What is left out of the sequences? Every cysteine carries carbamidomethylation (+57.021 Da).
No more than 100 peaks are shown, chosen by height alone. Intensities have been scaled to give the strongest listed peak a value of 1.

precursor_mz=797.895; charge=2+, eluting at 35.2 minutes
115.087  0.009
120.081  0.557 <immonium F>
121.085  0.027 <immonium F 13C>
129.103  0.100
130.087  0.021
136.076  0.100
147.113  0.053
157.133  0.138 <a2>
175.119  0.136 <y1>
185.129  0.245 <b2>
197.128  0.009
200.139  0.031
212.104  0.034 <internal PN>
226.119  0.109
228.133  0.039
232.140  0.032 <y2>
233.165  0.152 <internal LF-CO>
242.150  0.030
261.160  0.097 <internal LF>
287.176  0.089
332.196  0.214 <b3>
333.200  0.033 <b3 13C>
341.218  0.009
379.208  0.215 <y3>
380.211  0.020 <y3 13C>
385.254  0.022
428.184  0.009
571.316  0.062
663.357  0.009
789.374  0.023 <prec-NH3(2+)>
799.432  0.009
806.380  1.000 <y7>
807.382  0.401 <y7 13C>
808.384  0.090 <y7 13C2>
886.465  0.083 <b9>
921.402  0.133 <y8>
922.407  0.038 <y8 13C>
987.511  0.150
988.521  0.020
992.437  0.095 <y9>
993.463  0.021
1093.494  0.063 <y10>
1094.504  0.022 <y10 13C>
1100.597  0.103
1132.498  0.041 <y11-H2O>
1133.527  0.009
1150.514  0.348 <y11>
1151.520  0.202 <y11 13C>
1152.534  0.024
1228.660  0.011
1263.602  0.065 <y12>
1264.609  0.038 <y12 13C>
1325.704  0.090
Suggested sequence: ALFLGTADPNTDFGR
Conf.: 99%
Competing matches: n/a
Mods: none
Chemical formula: C71H107N19O23
Monoisotopic mass: 1593.7787 Da
Matched intensity: 80%
Bond coverage: 11 of 14
Protein's organism: Leishmania mexicana
Measured neutral mass: 1593.775 Da
Order not shown by the fragments: A1-L2, N10-D12

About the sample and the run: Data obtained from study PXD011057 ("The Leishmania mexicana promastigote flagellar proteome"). The material is from Leishmania mexicana MHOM/GT/2001/U1103. The study defines the protein composition of the Leishmania mexicana promastigote flagellum. Promastigotes were deflagellated by calcium shock and mechanical shearing; isolated flagella and deflagellated cell bodies were each split into detergent-soluble and detergent-insoluble fractions, and the four fractions were compared by label-free spectral index quantitation (SINQ) to find proteins enriched in each. Sample conditions: run type: fraction series; time: promastigote stage; material: deflagellated cell bodies; extract: detergent-soluble (1% octylglucoside supernatant); fraction: gel slice 3. The enzyme used for digestion was trypsin. These spectra were measured on Q Exactive.